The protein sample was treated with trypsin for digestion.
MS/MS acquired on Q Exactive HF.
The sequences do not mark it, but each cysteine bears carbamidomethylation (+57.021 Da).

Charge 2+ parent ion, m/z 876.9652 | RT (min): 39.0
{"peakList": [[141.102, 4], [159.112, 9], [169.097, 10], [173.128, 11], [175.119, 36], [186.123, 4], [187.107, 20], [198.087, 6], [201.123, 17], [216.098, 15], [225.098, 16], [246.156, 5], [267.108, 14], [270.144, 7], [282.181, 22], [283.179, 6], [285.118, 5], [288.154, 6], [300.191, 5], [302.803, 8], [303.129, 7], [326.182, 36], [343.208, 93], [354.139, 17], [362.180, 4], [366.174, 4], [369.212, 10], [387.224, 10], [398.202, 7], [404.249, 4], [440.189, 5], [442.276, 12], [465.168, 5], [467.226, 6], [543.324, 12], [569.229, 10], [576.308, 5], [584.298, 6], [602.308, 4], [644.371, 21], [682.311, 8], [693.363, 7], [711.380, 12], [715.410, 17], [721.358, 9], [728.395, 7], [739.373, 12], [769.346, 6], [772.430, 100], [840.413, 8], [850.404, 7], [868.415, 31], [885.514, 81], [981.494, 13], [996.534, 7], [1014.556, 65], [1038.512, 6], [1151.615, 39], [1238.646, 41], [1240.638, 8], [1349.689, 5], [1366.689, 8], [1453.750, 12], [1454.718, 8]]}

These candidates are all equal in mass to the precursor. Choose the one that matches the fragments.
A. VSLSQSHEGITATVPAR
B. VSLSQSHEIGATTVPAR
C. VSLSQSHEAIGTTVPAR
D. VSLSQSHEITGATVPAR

B. Looking at matched b and y ions, we get 20 for A, 22 for B, 19 for C and 20 for D.

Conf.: 0.99
What each peak is: a2+ = 159.112; b2-H2O+ = 169.097; internal-SL-CO = 173.128; y1+ = 175.119; b2+ = 187.107; internal-SQ-H2O = 198.087; internal-SL = 201.123; internal-SQ = 216.098; internal-SH = 225.098; y2+ = 246.156; internal-HE = 267.108; internal-SLS-H2O = 270.144; b3-H2O+ = 282.181; internal-SQS-H2O = 285.118; internal-SLS = 288.154; b3+ = 300.191; internal-SQS = 303.129; y3-NH3+ = 326.182; y3+ = 343.208; internal-SHE = 354.139; b4-H2O+ = 369.212; b4+ = 387.224; internal-SQSH = 440.189; y4+ = 442.276; internal-SHEI = 467.226; y5+ = 543.324; y11++ = 576.308; b6-H2O+ = 584.298; b6+ = 602.308; y6+ = 644.371; a7+ = 711.380; y7+ = 715.410; b7-H2O+ = 721.358; b7+ = 739.373; y8+ = 772.430; b8-H2O+ = 850.404; b8+ = 868.415; y9+ = 885.514; b9+ = 981.494; y10+ = 1014.556; b10+ = 1038.512; y11+ = 1151.615; y12+ = 1238.646; y13-NH3+ = 1349.689; y14+ = 1453.750